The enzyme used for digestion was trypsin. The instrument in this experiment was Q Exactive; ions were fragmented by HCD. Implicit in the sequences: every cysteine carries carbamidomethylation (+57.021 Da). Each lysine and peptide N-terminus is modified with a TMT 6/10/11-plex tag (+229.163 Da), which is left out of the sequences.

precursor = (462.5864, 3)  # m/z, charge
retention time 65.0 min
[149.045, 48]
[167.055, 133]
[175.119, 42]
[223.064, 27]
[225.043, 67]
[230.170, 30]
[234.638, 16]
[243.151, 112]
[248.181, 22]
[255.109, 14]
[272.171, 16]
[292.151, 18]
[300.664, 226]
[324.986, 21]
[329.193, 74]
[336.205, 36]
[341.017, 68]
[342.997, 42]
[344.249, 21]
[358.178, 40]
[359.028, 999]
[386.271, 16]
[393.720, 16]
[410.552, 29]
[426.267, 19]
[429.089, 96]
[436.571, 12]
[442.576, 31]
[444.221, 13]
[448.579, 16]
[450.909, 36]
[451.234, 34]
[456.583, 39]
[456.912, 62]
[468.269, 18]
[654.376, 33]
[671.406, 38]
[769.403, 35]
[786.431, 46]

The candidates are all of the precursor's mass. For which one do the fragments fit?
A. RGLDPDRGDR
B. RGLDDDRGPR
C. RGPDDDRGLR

The answer is B. Matched ions (b and y): 5 for A, 12 for B and 2 for C.

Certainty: 0.99
Marked peaks: 175.119 y1, 272.171 y2, 329.193 y3, 243.151 y4^2, 300.664 y5^2, 358.178 y6^2, 386.271 b1, 671.406 b4, 336.205 b4^2, 786.431 b5, 393.720 b5^2, 451.234 b6^2, 468.269 y4-NH3, 234.638 y4-NH3^2, 292.151 y5-NH3^2, 426.267 b2-NH3, 654.376 b4-NH3, 769.403 b5-NH3, 456.583 precursor-H2O^3, 456.912 precursor-NH3^3, 230.170 intact tag